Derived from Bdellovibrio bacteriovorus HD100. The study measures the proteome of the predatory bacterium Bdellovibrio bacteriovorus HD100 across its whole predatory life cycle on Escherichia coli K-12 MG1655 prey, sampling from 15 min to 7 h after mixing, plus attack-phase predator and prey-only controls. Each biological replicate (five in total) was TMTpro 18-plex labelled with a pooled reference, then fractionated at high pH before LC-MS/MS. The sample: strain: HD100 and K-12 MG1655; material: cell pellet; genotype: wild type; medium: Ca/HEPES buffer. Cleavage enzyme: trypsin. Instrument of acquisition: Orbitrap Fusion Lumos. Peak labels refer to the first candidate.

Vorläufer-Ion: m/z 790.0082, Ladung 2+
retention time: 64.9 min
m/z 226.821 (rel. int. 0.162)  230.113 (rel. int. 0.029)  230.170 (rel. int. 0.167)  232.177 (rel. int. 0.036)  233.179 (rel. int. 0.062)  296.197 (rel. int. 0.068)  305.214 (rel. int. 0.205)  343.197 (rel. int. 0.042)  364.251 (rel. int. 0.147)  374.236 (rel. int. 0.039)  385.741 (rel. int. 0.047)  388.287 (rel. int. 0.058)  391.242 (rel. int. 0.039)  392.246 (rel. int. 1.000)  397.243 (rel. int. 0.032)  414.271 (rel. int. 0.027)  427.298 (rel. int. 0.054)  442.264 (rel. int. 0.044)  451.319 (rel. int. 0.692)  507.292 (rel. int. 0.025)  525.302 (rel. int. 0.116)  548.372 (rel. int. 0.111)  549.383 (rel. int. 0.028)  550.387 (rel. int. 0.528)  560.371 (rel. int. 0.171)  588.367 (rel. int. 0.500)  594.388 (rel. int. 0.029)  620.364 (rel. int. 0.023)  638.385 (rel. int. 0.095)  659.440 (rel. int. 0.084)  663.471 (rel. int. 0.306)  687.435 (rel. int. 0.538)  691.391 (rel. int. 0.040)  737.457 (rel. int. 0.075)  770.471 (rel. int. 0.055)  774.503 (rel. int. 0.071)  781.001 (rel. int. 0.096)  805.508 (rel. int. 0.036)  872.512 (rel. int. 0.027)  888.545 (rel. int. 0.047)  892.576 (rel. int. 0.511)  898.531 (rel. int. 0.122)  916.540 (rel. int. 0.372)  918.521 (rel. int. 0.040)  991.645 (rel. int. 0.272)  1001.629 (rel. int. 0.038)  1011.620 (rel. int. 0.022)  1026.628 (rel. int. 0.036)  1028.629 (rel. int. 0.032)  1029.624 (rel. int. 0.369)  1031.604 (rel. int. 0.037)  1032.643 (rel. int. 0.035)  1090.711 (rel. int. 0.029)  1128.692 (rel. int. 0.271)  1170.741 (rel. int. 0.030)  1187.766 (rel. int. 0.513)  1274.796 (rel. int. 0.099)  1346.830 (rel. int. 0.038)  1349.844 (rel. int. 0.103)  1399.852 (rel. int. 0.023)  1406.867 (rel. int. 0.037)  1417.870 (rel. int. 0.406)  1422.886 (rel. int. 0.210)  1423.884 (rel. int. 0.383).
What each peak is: 230.113 int(TQ), 296.197 int(PVV), 305.214 whole tag, 343.197 int(TQI), 364.251 a1, 392.246 b1, 397.243 int(PVVT), 442.264 int(VTQI), 451.319 y1, 525.302 int(PVVTQ), 550.387 y2, 560.371 a3, 588.367 b3, 594.388 y8^2+, 638.385 int(PVVTQI), 659.440 a4, 663.471 y3, 687.435 b4, 770.471 b5-18, 774.503 y4-17, 781.001 p-18^2+, 888.545 a6, 892.576 y5, 898.531 b6-18, 916.540 b6, 991.645 y6, 1001.629 a7, 1011.620 b7-18, 1029.624 b7, 1090.711 y7, 1128.692 b8, 1170.741 y8-17, 1187.766 y8
Possible identities:
1) (tmtpro)-SPVVTQIVK(tmtpro) | near certain
Precursor mass error: +1.1 ppm; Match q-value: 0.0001; Protein match: Peptide methionine sulfoxide reductase MsrA (msrA, Q6MP12); Protein positions: 158-166; Taxon: Bdellovibrio bacteriovorus; Precursor neutral mass: 1578.002 Da